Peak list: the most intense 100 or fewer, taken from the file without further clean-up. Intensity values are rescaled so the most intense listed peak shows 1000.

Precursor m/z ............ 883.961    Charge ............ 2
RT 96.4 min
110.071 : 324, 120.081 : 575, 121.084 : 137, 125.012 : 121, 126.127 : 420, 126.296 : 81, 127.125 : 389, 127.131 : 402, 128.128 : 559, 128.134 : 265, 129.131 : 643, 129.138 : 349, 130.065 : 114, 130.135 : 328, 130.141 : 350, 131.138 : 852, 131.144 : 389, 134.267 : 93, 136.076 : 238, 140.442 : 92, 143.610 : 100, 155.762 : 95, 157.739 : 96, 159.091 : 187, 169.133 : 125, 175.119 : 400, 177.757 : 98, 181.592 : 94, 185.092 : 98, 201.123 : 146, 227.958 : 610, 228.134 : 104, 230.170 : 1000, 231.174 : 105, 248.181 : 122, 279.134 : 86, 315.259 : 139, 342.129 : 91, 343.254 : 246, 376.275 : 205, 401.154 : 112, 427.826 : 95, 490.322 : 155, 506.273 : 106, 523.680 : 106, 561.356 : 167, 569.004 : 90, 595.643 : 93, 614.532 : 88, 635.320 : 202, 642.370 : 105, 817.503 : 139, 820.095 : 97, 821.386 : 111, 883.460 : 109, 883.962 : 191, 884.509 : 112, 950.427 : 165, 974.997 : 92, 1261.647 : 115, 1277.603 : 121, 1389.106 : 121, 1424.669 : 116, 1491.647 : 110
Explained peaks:
175.12 → y1+
506.27 → y4+
635.32 → y5+
821.39 → y7+
950.43 → y8+
1277.60 → y11+
1424.67 → y12+
343.25 → b1+
490.32 → b2+
817.50 → b5+
1261.65 → b9+
315.26 → a1+
883.96 → precursor++
120.08 → imm F
230.17 → tag ion
126.13 → tag reporter
127.13 → tag reporter
127.13 → tag reporter
128.13 → tag reporter
128.13 → tag reporter
129.13 → tag reporter
129.14 → tag reporter
130.14 → tag reporter
130.14 → tag reporter
131.14 → tag reporter
131.14 → tag reporter
121.08 → imm F iso1
231.17 → tag ion iso1
Sequence: [+229.1629]-LFVLDEADEMLSR (confidence 99%)
Modifications: a TMT 6/10/11-plex tag on the N-terminus
Share of listed intensity explained: 65%
Precursor neutral mass: 1765.907 Da

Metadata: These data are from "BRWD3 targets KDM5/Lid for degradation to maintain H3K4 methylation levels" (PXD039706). This one is from Drosophila melanogaster. Experimental condition: material: embryos; time: 18-24 h after egg laying; extract: anti-HA immunoprecipitation; mixed conditions: BRWD3-HA IP and Oregon-R control IP, 3 replicates each. The protease here was trypsin. The mass spectrometer used was Orbitrap Fusion, with HCD as the fragmentation method.